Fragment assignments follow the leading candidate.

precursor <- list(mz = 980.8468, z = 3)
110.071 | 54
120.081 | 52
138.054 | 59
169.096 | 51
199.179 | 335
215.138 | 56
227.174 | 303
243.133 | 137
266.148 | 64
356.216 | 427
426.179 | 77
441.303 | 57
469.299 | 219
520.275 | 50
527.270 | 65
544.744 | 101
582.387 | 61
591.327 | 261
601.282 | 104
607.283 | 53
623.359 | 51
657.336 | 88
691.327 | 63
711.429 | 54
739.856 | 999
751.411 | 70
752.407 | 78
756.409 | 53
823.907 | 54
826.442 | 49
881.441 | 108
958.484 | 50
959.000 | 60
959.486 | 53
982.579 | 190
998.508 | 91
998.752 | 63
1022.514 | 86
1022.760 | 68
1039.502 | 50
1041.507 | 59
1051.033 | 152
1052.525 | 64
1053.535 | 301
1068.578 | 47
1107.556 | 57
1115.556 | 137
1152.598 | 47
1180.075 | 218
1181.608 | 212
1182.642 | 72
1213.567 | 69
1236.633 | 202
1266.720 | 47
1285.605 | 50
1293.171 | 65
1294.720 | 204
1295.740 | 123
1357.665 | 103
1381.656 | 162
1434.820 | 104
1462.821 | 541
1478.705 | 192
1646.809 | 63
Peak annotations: 520.275 y4; 657.336 y5 +H; 756.409 y6 +V; 1053.535 y9 +PAE; 527.270 y9^2; 1213.567 y10 +C(cam); 607.283 y10^2; 1381.656 y12 +PA; 691.327 y12^2; 1478.705 y13 +P; 739.856 y13^2; 1646.809 y15 +PA; 823.907 y15^2; 958.484 y17^2 +RL; 1022.514 y18^2 +Q; 1051.033 y19^2 +G; 1115.556 y20^2 +E; 1180.075 y21^2 +E; 1236.633 y22^2 +L; 1293.171 y23^2 +L; 1357.665 y24^2 +E; 227.174 b2 +LL; 356.216 b3 +E; 469.299 b4 +L; 582.387 b5 +L; 711.429 b6 +E; 591.327 b10^2; 1294.720 b11 +L; 1462.821 b13 +PA; 199.179 a2; 441.303 a4; 1434.820 a13; 169.096 internal PA; 215.138 internal LE-28; 243.133 internal LE; 266.148 internal PAP; 426.179 internal PPAC(cam); 110.071 Imm-H
Match: LLELLEEGQRLPAPPAC(cam)PAEVHELMK
Chance of being right: 0.99
PTMs: carbamidomethylation on C17
Calculated monoisotopic mass: 2939.5249 Da
Precursor mass error: -2.1 ppm
Share of listed intensity explained: 75%
Bond coverage: 17 of 25
Protein: Tyrosine-protein kinase JAK3 (JAK3, P52333)
Position in protein: 1050-1075
Neutral mass: 2939.519 Da

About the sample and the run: Biological source: Homo sapiens. Experimental condition: extract: whole proteome; method: triplex SILAC (light/medium/heavy), basic reversed-phase fractionation, Q Exactive; silac mix: light lenalidomide 1 uM, medium lenalidomide 10 uM, heavy DMSO; fraction: 18. The protease here was trypsin. The technique used to fragment the peptides was HCD.